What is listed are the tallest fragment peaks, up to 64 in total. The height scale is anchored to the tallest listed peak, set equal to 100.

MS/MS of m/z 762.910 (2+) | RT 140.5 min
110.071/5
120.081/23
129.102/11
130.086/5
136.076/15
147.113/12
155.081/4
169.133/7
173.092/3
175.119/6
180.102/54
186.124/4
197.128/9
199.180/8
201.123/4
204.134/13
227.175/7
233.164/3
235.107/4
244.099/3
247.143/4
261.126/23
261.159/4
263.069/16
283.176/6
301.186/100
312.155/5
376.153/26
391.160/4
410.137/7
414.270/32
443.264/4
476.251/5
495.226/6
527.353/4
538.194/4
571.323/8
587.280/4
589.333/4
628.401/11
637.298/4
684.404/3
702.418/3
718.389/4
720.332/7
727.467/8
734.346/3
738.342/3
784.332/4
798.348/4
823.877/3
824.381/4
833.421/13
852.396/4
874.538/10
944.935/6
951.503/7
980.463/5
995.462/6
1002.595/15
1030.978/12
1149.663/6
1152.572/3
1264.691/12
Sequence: LM[+15.9949]DFGAFVTILPGK, 50%; IM[+15.9949]DFGAFVTILPGK, 50%
These differ only by I and L, which have the same mass.
Observed mass: 1523.805 Da
Annotated peaks, taking the likeliest candidate:
- F immonium, 120.081
- y1-H2O+, 129.102
- y1-NH3+, 130.086
- y1+, 147.113
- internal PG, 155.081
- y2-H2O+, 186.124
- b2-CH4SO+, 197.128
- internal IL-CO, 199.180
- internal VT, 201.123
- y2+, 204.134
- internal IL, 227.175
- internal FV, 247.143
- b2+, 261.126
- internal M[+15.9949]D, 263.069
- y3-H2O+, 283.176
- y3+, 301.186
- b3-CH4SO+, 312.155
- b3+, 376.153
- internal DFGA, 391.160
- internal M[+15.9949]DF, 410.137
- y4+, 414.270
- y5+, 527.353
- b6-CH4SO+, 587.280
- y6+, 628.401
- y7+, 727.467
- b7-CH4SO+, 734.346
- b7+, 798.348
- b8-CH4SO+, 833.421
- y8+, 874.538
- y10+, 1002.595
- y11+, 1149.663
- y12+, 1264.691

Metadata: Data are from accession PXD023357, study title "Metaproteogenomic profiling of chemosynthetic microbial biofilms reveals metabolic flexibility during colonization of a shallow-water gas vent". Recorded for this sample: organism: microbial mat metagenome (Epsilon- and Gammaproteobacteria); material: filamentous microbial biofilm; setting: shallow-water marine gas vent, about 3 m depth; extract: total protein, Laemmli buffer and urea, in-gel trypsin digest; method: label-free nanoLC-MS/MS, C18, Q Exactive HF, data-dependent acquisition. Digestion of the proteins employed trypsin.